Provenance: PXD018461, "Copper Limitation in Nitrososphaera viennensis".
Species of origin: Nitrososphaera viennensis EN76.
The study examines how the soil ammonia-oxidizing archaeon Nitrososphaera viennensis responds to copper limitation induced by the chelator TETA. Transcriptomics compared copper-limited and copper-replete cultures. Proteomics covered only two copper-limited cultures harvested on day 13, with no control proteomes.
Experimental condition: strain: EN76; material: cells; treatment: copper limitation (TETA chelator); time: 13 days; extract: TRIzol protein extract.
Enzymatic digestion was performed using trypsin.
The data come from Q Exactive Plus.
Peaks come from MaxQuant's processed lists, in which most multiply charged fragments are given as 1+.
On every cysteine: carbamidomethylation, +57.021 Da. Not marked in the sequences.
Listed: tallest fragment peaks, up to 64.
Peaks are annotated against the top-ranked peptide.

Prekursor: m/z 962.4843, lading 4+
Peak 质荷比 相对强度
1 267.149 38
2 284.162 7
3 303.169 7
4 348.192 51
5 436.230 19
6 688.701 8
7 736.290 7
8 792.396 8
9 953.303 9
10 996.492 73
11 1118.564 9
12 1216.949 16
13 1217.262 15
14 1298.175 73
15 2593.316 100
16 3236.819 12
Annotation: y3 at 436.23; y7 at 792.40; y9 at 996.49; y24 at 2593.32; b3 at 348.19
Proposed peptide: SLFFGDLSQMKPGTAEGFTEIRLPLDGFAGIDNFR, possible, 60%